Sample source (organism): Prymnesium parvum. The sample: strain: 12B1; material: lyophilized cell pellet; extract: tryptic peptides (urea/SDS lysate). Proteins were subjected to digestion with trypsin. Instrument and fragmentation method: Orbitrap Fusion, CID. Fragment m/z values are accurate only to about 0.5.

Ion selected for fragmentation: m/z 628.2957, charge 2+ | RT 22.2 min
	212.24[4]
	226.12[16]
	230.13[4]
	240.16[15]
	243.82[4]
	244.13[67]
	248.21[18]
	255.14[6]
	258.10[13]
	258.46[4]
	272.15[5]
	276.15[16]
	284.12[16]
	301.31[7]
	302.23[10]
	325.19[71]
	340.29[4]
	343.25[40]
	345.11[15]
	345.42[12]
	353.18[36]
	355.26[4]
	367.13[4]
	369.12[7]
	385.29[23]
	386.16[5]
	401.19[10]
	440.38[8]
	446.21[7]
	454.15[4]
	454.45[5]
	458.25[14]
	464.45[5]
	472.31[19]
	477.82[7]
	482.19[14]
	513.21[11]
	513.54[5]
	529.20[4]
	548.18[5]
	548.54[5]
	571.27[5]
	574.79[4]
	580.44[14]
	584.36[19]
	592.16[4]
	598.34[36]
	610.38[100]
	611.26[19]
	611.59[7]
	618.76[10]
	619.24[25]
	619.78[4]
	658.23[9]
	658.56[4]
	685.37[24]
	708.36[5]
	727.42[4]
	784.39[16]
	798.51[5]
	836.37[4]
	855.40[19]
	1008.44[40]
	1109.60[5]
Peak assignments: y2 +TR (276.15) | y5 +PPQ (598.34) | y7 +AE (798.51) | b3 +EGA (258.10) | b5 +EA (458.25) | b6 +A (529.20) | b7 +E (658.23) | y5-H2O (580.44) | y11-NH3 (1109.60) | b3-H2O (240.16) | b4-H2O (369.12) | b5-H2O (440.38) | a3 (230.13) | precursor-H2O++ (619.24)
Likeliest peptide: EGAEAAEPPQTR
Confidence: strong, 90%
Mods: none
Elemental formula: C51H82N16O21
Matched intensity: 19%
Cleavages seen: 5 of 11
Organism: Prymnesium parvum
Residues the ladder does not order: E1-A3, E4-A5, P8-Q10, T11-R12